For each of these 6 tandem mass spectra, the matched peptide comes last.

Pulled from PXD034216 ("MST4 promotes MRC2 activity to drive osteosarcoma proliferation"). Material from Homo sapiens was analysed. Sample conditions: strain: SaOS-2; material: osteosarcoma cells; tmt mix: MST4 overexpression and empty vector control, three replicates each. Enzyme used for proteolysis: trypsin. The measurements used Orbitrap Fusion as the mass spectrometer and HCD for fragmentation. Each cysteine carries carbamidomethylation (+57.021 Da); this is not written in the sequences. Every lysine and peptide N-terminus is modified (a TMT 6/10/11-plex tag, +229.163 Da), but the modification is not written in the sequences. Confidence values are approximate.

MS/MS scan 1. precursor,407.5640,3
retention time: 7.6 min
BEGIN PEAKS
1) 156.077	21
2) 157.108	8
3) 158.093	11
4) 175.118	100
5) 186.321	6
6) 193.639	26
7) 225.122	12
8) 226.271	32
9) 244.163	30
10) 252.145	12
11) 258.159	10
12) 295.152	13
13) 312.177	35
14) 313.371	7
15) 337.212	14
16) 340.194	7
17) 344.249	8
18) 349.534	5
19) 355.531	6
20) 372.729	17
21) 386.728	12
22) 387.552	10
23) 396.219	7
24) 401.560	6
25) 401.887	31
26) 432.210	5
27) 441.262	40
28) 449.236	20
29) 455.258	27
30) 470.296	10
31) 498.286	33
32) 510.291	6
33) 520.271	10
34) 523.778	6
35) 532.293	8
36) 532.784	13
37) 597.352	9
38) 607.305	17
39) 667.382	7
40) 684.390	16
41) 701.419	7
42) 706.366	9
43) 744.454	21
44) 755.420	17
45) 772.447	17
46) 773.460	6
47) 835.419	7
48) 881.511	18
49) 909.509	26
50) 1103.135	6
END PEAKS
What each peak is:
175.118,y1 +R
312.177,y2 +H
449.236,y3 +H
225.122,y3^2+
520.271,y4 +A
607.305,y5 +S
706.366,y6 +V
835.419,y7 +E
193.639,b1^2+ +R
258.159,b2^2+ +E
701.419,b4 +VS
772.447,b5 +A
386.728,b5^2+
909.509,b6 +H
455.258,b6^2+
157.108,y1-H2O
158.093,y1-NH3
295.152,y2-NH3
432.210,y3-NH3
498.286,b2-NH3
597.352,b3-NH3
684.390,b4-NH3
755.420,b5-NH3
744.454,a5
881.511,a6
401.560,parent-H2O^3+
401.887,parent-NH3^3+
Interpretation: REVSAHHR [99%]

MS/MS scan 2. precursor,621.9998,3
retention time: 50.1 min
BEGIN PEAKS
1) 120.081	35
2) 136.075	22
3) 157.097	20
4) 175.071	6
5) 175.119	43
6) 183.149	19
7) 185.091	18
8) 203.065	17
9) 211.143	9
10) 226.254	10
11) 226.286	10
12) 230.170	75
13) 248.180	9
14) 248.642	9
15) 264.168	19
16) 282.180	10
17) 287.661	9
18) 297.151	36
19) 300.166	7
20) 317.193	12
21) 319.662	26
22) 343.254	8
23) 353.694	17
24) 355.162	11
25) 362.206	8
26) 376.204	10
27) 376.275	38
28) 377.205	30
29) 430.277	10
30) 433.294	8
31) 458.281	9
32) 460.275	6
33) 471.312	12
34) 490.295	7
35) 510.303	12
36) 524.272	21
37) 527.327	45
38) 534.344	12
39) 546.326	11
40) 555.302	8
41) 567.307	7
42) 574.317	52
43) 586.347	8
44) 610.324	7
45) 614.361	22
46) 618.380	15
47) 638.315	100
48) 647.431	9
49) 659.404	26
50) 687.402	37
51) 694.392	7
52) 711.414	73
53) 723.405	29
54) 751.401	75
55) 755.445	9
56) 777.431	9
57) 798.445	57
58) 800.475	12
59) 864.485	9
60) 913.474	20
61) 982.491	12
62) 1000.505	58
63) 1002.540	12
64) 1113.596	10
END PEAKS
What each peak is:
175.119,y1 +R
317.193,y3 +AA
430.277,y4 +I
527.327,y5 +P
264.168,y5^2+
614.361,y6 +S
711.414,y7 +P
798.445,y8 +S
913.474,y9 +D
1000.505,y10 +S
1113.596,y11 +I
377.205,b1 +M[+15.9949]
524.272,b2 +F
638.315,b3 +N
751.401,b4 +I
864.485,b5 +I
300.166,y3-NH3
510.303,y5-NH3
694.392,y7-NH3
982.491,y10-H2O
460.275,b2-CH4SO
574.317,b3-CH4SO
687.402,b4-CH4SO
1002.540,b7-CH4SO
610.324,a3
723.405,a4
157.097,int SP-CO
175.071,int SD-CO
183.149,int PI-CO
185.091,int SP
203.065,int SD
211.143,int PI
282.180,int PIA
120.081,immonium F
230.170,intact tag
Interpretation: M[+15.9949]FNIISDSPSPIAAR [99%]

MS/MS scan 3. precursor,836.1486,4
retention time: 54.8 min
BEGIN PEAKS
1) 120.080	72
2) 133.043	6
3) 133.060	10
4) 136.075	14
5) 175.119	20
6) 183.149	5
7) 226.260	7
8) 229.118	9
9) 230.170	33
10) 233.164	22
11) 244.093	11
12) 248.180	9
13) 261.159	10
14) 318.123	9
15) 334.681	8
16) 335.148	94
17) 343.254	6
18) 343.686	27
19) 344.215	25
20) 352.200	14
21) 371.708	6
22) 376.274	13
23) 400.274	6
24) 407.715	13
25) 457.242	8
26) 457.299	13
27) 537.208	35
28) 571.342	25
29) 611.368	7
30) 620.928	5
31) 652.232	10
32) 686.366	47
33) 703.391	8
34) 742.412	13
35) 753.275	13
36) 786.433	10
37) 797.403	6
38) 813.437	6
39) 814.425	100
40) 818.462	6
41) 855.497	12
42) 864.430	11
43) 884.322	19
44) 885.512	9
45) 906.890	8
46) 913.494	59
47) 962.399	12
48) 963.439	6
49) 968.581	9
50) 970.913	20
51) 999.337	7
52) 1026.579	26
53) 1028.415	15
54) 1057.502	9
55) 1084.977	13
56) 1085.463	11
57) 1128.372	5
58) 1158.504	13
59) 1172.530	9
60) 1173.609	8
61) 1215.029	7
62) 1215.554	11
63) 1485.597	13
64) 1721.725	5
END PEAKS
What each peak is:
175.119,y1 +R
335.148,y2 +C
537.208,y4 +SD
652.232,y5 +D
753.275,y6 +T
884.322,y7 +M
999.337,y8 +D
1128.372,y9 +E
1485.597,y12 +PLF
906.890,y15^2+ +GNR
970.913,y16^2+ +Q
1028.415,y17^2+ +D
1084.977,y18^2+ +I
1158.504,y19^2+ +F
1215.029,y20^2+ +L
344.215,b1 +N
457.299,b2 +L
571.342,b3 +N
686.366,b4 +D
814.425,b5 +Q
913.494,b6 +V
1026.579,b7 +L
318.123,y2-NH3
962.399,y16-NH3^2+
797.403,b5-NH3
786.433,a5
229.118,int ID
233.164,int LF-CO
244.093,int DQ
261.159,int LF
120.080,immonium F
133.043,immonium C(cam)
230.170,intact tag
Interpretation: NLNDQVLFIDQGNRPLFEDMTDSDCR [99%]

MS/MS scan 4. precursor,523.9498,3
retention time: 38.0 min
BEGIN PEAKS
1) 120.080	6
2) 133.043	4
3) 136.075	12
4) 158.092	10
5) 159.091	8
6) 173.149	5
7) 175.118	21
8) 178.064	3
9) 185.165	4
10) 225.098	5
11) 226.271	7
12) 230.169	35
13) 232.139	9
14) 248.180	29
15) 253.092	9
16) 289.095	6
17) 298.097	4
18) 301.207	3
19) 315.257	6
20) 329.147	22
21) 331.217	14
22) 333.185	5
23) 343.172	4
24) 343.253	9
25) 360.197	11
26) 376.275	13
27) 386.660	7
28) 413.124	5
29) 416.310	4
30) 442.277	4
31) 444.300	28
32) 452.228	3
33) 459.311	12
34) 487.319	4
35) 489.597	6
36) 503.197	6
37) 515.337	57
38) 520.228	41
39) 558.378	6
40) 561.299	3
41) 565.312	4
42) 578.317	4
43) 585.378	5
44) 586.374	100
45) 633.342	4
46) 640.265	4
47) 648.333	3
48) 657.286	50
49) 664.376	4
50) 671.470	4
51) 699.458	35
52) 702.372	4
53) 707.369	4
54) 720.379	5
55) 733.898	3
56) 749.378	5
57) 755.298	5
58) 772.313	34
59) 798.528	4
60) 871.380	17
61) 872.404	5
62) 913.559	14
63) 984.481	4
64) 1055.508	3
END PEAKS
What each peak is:
175.118,y1 +R
232.139,y2 +G
360.197,y3 +Q
520.228,y4 +C
657.286,y5 +H
329.147,y5^2+
772.313,y6 +D
386.660,y6^2+
871.380,y7 +V
1055.508,y9 +AL
331.217,b1 +T
444.300,b2 +L
515.337,b3 +A
586.374,b4 +A
699.458,b5 +L
798.528,b6 +V
913.559,b7 +D
158.092,y1-NH3
343.172,y3-NH3
503.197,y4-NH3
640.265,y5-NH3
416.310,a2
558.378,a4
225.098,int DH-CO
253.092,int DH
289.095,int CQ
298.097,int HC
413.124,int DHC
133.043,immonium C(cam)
230.169,intact tag
Interpretation: TLAALVDHCQGR [99%]

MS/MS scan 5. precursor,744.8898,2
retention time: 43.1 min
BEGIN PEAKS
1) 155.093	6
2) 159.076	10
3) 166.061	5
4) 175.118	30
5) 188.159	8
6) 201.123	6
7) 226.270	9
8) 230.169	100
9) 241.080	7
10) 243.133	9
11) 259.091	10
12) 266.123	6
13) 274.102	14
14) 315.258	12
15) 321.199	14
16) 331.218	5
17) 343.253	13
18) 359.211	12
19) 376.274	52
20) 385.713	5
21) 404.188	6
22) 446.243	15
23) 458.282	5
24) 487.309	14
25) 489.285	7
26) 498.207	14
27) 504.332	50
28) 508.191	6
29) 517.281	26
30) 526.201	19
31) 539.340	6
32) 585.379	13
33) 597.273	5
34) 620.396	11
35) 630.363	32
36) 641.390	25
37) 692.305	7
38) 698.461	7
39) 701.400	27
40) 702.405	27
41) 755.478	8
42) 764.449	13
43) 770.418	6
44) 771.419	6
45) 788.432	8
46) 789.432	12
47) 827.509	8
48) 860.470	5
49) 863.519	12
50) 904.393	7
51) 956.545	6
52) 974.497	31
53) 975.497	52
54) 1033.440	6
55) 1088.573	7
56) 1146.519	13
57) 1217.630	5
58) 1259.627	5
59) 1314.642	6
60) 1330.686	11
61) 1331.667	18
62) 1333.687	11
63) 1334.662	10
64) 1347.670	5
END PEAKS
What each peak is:
175.118,y1 +R
404.188,y3 +ND
904.393,y7
1033.440,y8 +E
1146.519,y9 +L
343.253,b1 +I
585.379,b3 +LE
698.461,b4 +L
827.509,b5 +E
956.545,b6 +E
315.258,a1
230.169,intact tag
Interpretation: ILELEEENDR [90%]

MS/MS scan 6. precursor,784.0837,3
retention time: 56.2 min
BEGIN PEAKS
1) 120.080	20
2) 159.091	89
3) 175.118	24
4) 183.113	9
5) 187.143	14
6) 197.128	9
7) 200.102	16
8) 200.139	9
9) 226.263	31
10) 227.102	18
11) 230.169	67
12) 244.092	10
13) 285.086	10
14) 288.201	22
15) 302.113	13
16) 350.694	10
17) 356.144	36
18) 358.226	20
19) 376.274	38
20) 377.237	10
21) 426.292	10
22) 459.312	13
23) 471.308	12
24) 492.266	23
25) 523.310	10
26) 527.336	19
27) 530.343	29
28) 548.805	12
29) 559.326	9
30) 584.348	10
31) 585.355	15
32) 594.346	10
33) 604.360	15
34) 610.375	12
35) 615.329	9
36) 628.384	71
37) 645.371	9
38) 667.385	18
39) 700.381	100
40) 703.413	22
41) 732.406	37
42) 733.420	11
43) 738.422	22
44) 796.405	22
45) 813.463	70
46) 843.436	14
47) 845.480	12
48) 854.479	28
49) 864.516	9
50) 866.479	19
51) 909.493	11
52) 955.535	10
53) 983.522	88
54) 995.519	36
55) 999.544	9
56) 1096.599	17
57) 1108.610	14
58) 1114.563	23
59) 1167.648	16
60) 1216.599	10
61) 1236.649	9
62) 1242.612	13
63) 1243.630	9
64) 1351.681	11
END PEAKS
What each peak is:
175.118,y1 +R
288.201,y2 +L
667.385,y5 +HLE
738.422,y6 +A
866.479,y7 +Q
995.519,y8 +E
1108.610,y9 +I
1236.649,y10 +Q
1351.681,y11 +D
358.226,b1 +Q
471.308,b2 +L
585.355,b3 +N
700.381,b4 +D
813.463,b5 +L
999.544,b6 +W
1114.563,b7 +D
1242.612,b8 +Q
159.091,immonium W
230.169,intact tag
Interpretation: QLNDLWDQIEQAHLELR [99%]